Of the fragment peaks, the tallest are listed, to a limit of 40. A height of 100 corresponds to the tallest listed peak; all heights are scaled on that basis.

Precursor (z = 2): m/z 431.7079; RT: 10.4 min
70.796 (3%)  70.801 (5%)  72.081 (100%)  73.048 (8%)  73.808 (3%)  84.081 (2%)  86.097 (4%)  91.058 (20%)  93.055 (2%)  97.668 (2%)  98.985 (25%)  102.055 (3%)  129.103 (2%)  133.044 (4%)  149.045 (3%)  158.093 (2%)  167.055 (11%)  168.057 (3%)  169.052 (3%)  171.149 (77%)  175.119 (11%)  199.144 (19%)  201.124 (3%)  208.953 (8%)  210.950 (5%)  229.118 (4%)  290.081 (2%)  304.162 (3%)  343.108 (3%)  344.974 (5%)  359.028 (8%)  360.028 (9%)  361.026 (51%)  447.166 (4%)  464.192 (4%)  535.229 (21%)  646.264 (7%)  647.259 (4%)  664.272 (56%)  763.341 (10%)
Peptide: VVEAC[+57.0215]ER
Chance of being right: 0.99
Mods: carbamidomethylation on C5
Mass error: -0.2 ppm
Matched intensity: 64%
Backbone bonds with an ion: 6 of 6
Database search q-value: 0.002
Neutral mass: 861.401 Da
Residues whose order the peaks leave open: none
Peak assignments:
70.796 (3%)(unknown)  70.801 (5%)(unknown)  72.081 (100%)(V immonium)  73.048 (8%)(unknown)  73.808 (3%)(unknown)  84.081 (2%)(unknown)  86.097 (4%)(unknown)  91.058 (20%)(unknown)  93.055 (2%)(unknown)  97.668 (2%)(unknown)  98.985 (25%)(unknown)  102.055 (3%)(E immonium)  129.103 (2%)(unknown)  133.044 (4%)(C(cam) immonium)  149.045 (3%)(unknown)  158.093 (2%)(y1-NH3)  167.055 (11%)(unknown)  168.057 (3%)(unknown)  169.052 (3%)(unknown)  171.149 (77%)(a2)  175.119 (11%)(y1)  199.144 (19%)(b2)  201.124 (3%)(internal VE-CO)  208.953 (8%)(unknown)  210.950 (5%)(unknown)  229.118 (4%)(internal VE)  290.081 (2%)(internal C[+57.0215]E)  304.162 (3%)(y2)  343.108 (3%)(unknown)  344.974 (5%)(unknown)  359.028 (8%)(unknown)  360.028 (9%)(unknown)  361.026 (51%)(unknown)  447.166 (4%)(y3-NH3)  464.192 (4%)(y3)  535.229 (21%)(y4)  646.264 (7%)(y5-H2O)  647.259 (4%)(unknown)  664.272 (56%)(y5)  763.341 (10%)(y6)

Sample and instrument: Sample conditions: organism: Homo sapiens; material: dental calculus (archaeological). Digestion protease: trypsin. Instrument: Q Exactive Plus, HCD.